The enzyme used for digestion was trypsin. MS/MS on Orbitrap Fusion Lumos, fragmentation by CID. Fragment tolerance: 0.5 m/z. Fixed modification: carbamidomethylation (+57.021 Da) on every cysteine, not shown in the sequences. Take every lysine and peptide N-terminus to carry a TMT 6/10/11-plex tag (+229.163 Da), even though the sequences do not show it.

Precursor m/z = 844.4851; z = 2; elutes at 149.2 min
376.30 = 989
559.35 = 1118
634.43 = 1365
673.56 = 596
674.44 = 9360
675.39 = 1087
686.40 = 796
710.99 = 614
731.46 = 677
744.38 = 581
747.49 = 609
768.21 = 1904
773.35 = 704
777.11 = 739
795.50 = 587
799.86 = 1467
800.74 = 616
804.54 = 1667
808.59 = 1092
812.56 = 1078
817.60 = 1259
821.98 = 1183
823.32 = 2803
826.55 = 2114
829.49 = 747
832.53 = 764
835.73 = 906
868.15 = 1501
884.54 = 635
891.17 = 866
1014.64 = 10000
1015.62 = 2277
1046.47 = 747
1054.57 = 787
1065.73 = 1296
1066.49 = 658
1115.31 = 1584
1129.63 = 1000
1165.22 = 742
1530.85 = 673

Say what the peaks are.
{"376.30": "y1", "559.35": "b3", "634.43": "y4", "674.44": "b4", "675.39": "b4 isotope", "686.40": "y11++", "747.49": "y5", "804.54": "y6", "835.73": "parent-H2O++", "884.54": "b6", "1014.64": "y8", "1015.62": "y8 isotope", "1054.57": "b8", "1129.63": "y9"}

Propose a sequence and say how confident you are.
SLEDPLGINSGK (firm, 99%)

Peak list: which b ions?
b3, b4, b6 and b8.

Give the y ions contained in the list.
y1, y4, y5, y6, y8, y9 and y11.